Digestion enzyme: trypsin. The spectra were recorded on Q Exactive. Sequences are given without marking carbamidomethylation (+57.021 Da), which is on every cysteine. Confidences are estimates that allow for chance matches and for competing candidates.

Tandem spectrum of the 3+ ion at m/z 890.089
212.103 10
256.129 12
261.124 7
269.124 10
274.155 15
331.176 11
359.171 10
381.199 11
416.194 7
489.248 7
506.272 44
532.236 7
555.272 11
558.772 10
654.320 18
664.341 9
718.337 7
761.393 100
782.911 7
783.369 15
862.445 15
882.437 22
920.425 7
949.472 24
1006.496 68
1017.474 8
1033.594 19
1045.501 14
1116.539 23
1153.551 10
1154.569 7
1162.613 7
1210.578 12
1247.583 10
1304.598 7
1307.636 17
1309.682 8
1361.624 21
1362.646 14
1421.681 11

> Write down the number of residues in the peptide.
The peptide has 27 residues.

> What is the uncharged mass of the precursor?
Taking the proton mass 1.00728 off the m/z and then multiplying by 3 gives 2667.245 Da.

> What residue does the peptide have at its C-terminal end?
Arginine (R).

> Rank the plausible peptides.
VPMPAGTEVYAMGGPGFGSTPGTPSFR - confident, 99%

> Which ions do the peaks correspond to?
y4 at 506.272, y6 at 664.341, y7 at 761.393, y7(2+) at 381.199, y8 at 862.445, y9 at 949.472, y10 at 1006.496, y12 at 1210.578, y13 at 1307.636, y15 at 1421.681, b8 at 783.369, b9 at 882.437, b10 at 1045.501, b11 at 1116.539, b12 at 1247.583, b13 at 1304.598, b14 at 1361.624, y4-NH3 at 489.248, int(GGP) at 212.103, int(TPG) at 256.129, int(GGPG) at 269.124, int(GPGF) at 359.171

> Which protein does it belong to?
OmpA domain protein (MXAN_5042, Q1D2C6), residues 291 to 317.